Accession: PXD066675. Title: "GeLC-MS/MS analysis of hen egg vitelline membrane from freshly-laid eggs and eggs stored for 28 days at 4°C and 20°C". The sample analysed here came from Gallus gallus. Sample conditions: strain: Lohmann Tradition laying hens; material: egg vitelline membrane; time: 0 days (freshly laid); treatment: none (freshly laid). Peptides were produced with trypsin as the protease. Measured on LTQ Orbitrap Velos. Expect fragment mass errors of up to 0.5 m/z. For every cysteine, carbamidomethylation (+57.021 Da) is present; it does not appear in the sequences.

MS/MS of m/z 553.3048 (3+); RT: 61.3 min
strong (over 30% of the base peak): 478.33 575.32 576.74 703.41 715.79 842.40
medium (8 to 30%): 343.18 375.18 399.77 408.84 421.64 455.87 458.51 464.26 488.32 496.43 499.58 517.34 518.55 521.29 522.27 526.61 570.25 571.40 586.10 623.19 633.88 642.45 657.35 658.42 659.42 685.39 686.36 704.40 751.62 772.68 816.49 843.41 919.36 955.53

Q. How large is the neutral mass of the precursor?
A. Applying (m/z − 1.00728) × 3 yields 1656.893 Da.

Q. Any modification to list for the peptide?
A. Modifications to report: none.

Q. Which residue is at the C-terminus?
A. Arginine, i.e. R.

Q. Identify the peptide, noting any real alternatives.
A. VGWKGEGQIQSLSLR, probability 99%

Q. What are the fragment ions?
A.
575.32 → y5
703.41 → y6
842.40 → b8
576.74 → b11-18^2
478.33 → b9^2
375.18 → y3
488.32 → y4
343.18 → b3
704.40 → y6 M+1
421.64 → b8^2
751.62 → y13^2
408.84 → y7^2
843.41 → b8 M+1
685.39 → y6-18
955.53 → b9
642.45 → b12^2
816.49 → y7
657.35 → b6

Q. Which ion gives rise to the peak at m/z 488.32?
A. The peak at m/z 488.32 is y4: the last 4 residues (LSLR), charge 1+.

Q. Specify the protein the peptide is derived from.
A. Apolipoprotein B (APOB, A0A8V0XV56), residues 3625 to 3639.

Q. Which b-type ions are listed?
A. b3, b6, b8, b9 and b12.

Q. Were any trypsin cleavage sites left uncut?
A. 1, located after K4.